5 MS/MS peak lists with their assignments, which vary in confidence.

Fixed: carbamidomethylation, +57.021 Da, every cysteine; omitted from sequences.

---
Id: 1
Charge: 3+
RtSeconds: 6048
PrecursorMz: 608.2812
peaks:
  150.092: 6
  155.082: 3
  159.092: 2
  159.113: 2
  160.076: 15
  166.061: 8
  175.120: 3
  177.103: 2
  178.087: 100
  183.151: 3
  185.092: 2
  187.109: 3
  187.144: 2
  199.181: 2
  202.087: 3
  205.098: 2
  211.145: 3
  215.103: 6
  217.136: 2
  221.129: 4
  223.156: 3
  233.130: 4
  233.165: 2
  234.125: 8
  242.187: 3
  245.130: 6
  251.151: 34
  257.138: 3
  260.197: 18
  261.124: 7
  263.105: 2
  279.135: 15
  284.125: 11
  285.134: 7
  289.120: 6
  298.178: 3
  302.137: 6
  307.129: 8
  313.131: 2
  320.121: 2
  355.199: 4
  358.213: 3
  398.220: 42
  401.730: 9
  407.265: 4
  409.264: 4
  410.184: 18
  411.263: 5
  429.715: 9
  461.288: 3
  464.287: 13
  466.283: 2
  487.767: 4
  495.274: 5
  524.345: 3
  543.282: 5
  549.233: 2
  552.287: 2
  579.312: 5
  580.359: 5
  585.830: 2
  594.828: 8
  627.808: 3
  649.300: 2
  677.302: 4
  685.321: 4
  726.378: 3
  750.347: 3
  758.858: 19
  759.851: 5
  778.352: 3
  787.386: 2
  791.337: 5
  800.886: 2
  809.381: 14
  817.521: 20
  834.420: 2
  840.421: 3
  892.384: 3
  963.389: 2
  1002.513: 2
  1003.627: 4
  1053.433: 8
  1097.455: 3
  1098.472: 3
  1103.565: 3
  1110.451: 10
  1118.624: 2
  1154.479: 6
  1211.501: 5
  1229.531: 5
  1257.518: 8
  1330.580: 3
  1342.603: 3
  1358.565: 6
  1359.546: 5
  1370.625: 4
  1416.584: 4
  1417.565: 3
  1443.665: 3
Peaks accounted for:
m/z 260.197: y2
m/z 407.265: y3
m/z 464.287: y4
m/z 579.312: y5
m/z 726.378: y6
m/z 840.421: y7
m/z 627.808: y10++
m/z 685.321: y11++
m/z 758.858: y12++
m/z 809.381: y13++
m/z 307.129: b2
m/z 1097.455: b8
m/z 549.233: b8++
m/z 1359.546: b10
m/z 1416.584: b11
m/z 242.187: y2-H2O
m/z 750.347: y12-NH3++
m/z 289.120: b2-H2O
m/z 178.087: a1
m/z 279.135: a2
Possible peptides:
1) (+42.01)-YTFDREENFDGFLK: 85%
Backbone bonds with an ion: 10 of 13
Observed mass: 1821.822 Da

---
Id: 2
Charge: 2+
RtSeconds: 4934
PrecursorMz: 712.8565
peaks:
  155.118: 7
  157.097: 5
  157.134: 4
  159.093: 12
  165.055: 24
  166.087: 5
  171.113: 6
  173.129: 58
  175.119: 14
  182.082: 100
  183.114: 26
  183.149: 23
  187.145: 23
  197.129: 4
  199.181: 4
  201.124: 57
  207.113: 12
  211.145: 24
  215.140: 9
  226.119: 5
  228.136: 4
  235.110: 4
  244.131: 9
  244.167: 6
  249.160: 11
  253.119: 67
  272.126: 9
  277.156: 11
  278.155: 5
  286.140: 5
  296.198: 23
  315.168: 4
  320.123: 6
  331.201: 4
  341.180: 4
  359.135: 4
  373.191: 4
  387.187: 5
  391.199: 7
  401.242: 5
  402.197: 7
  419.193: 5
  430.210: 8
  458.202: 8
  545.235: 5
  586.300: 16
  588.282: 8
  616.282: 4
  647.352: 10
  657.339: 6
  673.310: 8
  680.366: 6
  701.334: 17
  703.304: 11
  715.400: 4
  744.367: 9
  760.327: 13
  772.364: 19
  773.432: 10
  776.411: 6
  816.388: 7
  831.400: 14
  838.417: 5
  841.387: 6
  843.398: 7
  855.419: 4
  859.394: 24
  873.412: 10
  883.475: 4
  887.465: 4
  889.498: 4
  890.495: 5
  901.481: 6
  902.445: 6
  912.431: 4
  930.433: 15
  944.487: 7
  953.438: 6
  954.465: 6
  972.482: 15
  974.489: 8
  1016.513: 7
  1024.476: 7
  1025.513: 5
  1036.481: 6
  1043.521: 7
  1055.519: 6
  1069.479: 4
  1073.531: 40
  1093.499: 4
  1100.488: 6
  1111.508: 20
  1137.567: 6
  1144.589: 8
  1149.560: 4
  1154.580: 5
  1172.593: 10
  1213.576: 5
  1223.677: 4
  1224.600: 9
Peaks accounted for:
m/z 182.082: y1
m/z 253.119: y2
m/z 838.417: y7
m/z 953.438: y8
m/z 1024.476: y9
m/z 1111.508: y10
m/z 1224.600: y11
m/z 201.124: b2
m/z 401.242: b4
m/z 715.400: b7
m/z 901.481: b8
m/z 1016.513: b9
m/z 1073.531: b10
m/z 1172.593: b11
m/z 235.110: y2-H2O
m/z 391.199: y4-H2O
m/z 1093.499: y10-H2O
m/z 183.114: b2-H2O
m/z 296.198: b3-H2O
m/z 883.475: b8-H2O
m/z 1055.519: b10-H2O
m/z 1154.580: b11-H2O
m/z 173.129: a2
m/z 157.097: internal GV
m/z 171.113: internal VA
m/z 187.145: internal TI-CO
m/z 197.129: internal TI-H2O
m/z 215.140: internal TI
m/z 228.136: internal GVA
m/z 244.131: internal DK
m/z 272.126: internal DGV
m/z 315.168: internal ADK
m/z 359.135: internal WDG
m/z 387.187: internal ISAD
m/z 402.197: internal SADK
m/z 430.210: internal DKW
m/z 458.202: internal WDGV
m/z 545.235: internal DKWD
m/z 159.093: immonium W
Possible peptides:
1) VTISADKWDGVAY: 99%
Backbone bonds with an ion: 11 of 12
Observed mass: 1423.698 Da

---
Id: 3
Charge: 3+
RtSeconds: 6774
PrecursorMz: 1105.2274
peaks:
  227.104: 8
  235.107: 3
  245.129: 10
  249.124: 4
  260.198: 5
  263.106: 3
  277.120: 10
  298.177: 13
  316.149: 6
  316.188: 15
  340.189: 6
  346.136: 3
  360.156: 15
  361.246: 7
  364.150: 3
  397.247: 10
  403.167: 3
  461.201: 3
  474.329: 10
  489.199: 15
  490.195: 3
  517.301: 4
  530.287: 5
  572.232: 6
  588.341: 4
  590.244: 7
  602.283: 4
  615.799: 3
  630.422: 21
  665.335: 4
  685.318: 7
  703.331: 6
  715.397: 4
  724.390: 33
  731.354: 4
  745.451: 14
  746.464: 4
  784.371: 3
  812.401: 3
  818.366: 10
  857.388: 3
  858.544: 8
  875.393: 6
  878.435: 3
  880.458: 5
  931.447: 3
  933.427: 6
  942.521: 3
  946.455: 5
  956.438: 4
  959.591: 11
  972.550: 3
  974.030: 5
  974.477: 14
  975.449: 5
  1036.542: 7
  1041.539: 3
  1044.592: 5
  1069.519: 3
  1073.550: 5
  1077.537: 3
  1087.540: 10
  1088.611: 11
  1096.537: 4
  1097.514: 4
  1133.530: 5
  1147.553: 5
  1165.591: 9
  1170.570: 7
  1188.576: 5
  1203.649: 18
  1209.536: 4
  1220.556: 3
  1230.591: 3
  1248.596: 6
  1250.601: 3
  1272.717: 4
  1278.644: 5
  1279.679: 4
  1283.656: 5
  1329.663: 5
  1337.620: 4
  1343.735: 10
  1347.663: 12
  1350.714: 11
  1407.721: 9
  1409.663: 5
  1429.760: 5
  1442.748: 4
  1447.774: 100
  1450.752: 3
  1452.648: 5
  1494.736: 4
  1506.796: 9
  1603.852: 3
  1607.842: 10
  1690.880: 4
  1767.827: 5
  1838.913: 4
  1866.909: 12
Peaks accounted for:
m/z 260.198: y2
m/z 361.246: y3
m/z 474.329: y4
m/z 630.422: y6
m/z 745.451: y7
m/z 858.544: y8
m/z 959.591: y9
m/z 1088.611: y10
m/z 1203.649: y11
m/z 1350.714: y12
m/z 1447.774: y13
m/z 724.390: y13++
m/z 1603.852: y15
m/z 1690.880: y16
m/z 316.188: b3
m/z 530.287: b5
m/z 1147.553: b11
m/z 1248.596: b12
m/z 1347.663: b13
m/z 1494.736: b14
m/z 812.401: b15++
m/z 1767.827: b17
m/z 1866.909: b18
m/z 1429.760: y13-H2O
m/z 298.177: b3-H2O
m/z 397.247: b4-H2O
m/z 1230.591: b12-H2O
m/z 615.799: b12-H2O++
m/z 1329.663: b13-H2O
m/z 665.335: b13-H2O++
m/z 1838.913: a18
m/z 235.107: internal FD-CO
m/z 245.129: internal PF
m/z 249.124: internal FE-CO
m/z 263.106: internal FD
m/z 277.120: internal FE
m/z 316.149: internal TVD
m/z 360.156: internal PFD
m/z 364.150: internal FES
m/z 489.199: internal PFDE
m/z 590.244: internal PFDET
m/z 703.331: internal PFDETI
Possible peptides:
1) TITVDSN(+0.98)GTKETVFESGVPFDETIDGVLTIK: 80%
Observed mass: 3312.660 Da

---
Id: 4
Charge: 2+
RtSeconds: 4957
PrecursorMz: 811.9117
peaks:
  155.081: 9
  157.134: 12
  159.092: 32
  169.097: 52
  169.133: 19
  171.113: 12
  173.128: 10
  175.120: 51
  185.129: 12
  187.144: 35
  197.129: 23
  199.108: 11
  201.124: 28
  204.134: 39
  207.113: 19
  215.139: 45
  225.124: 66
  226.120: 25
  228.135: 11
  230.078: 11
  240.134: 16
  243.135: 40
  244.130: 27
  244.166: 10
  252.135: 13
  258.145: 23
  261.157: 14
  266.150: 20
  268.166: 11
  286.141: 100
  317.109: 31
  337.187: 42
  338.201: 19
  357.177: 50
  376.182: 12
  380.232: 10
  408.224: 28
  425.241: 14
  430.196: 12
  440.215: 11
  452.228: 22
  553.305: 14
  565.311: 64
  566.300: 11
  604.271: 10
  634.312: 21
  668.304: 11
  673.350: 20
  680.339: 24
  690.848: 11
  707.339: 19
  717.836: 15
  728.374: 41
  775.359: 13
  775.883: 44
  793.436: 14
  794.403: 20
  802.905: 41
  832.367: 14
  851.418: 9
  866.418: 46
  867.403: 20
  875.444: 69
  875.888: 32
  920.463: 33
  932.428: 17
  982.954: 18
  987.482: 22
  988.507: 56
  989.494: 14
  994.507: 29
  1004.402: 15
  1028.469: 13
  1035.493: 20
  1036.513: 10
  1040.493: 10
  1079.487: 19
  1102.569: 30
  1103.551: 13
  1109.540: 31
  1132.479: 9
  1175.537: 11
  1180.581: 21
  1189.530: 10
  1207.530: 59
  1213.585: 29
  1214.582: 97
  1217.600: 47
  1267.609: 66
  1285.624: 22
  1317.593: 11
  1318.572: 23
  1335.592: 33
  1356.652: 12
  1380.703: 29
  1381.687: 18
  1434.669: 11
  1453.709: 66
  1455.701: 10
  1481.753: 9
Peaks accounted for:
m/z 175.120: y1
m/z 565.311: y5
m/z 680.339: y6
m/z 866.418: y7
m/z 994.507: y8
m/z 1109.540: y9
m/z 1180.581: y10
m/z 1267.609: y11
m/z 634.312: y11++
m/z 1380.703: y12
m/z 690.848: y12++
m/z 1481.753: y13
m/z 243.135: b2
m/z 1285.624: b12
m/z 225.124: b2-H2O
m/z 425.241: b4-H2O
m/z 1040.493: b9-H2O
m/z 215.139: a2
m/z 802.905: precursor-H2O++
m/z 228.135: internal GVA
m/z 159.092: immonium W
Possible peptides:
1) (+42.01)-VTISADKWDGVAYR: 80%
Observed mass: 1621.809 Da

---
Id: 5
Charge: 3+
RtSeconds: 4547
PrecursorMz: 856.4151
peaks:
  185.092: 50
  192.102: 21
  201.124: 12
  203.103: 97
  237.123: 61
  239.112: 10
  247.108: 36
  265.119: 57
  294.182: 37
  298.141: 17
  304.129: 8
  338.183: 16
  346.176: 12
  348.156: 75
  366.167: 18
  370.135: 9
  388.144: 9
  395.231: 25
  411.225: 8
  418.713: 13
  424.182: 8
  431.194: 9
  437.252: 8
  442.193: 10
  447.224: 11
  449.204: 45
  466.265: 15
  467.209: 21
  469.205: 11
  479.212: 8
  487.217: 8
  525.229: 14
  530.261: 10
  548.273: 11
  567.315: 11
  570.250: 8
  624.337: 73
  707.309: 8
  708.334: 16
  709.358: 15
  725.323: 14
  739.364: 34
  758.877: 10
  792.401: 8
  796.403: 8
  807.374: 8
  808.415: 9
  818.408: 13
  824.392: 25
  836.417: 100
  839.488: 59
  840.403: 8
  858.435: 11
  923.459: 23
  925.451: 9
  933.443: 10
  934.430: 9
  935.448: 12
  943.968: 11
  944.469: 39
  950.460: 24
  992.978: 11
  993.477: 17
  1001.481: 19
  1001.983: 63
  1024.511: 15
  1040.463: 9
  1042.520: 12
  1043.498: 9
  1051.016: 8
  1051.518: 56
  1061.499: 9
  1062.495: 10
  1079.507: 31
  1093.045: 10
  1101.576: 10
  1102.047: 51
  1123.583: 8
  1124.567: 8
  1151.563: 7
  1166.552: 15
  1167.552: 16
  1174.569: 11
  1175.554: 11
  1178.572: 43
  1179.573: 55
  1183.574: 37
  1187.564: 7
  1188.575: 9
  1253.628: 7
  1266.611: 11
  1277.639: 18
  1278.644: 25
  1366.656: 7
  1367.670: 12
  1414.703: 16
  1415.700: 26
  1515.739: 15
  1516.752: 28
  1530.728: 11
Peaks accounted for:
m/z 294.182: y2
m/z 395.231: y3
m/z 466.265: y4
m/z 567.315: y5
m/z 624.337: y6
m/z 739.364: y7
m/z 836.417: y8
m/z 418.713: y8++
m/z 950.460: y9
m/z 1079.507: y10
m/z 1178.572: y11
m/z 1277.639: y12
m/z 1414.703: y13
m/z 1515.739: y14
m/z 858.435: y16++
m/z 943.968: y18++
m/z 1001.481: y19++
m/z 1051.016: y20++
m/z 203.103: b2
m/z 366.167: b3
m/z 818.408: y8-H2O
m/z 933.443: y9-NH3
m/z 1061.499: y10-H2O
m/z 935.448: y18-NH3++
m/z 992.978: y19-NH3++
m/z 1174.569: y22-NH3++
m/z 185.092: b2-H2O
m/z 348.156: b3-H2O
m/z 449.204: b4-H2O
m/z 548.273: b5-H2O
m/z 201.124: internal TV
m/z 237.123: internal TY-CO
m/z 239.112: internal TH
m/z 247.108: internal TY-H2O
m/z 265.119: internal TY
m/z 338.183: internal VTH
m/z 437.252: internal VTHV
m/z 442.193: internal PN(+0.98)GTA
m/z 479.212: internal YTVD
m/z 993.477: y19-NH3++ isotope
m/z 1062.495: y10-H2O isotope
m/z 1179.573: y11 isotope
m/z 1278.644: y12 isotope
m/z 1415.700: y13 isotope
Possible peptides:
1) TTYTVDGNTVTHVVENPN(+0.98)GTATFK: 99%
Backbone bonds with an ion: 19 of 23
Observed mass: 2566.223 Da

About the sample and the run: Sample organism: Bombyx mori. The protein sample was treated with trypsin for digestion. MS/MS on Orbitrap Exploris 480, fragmentation by HCD.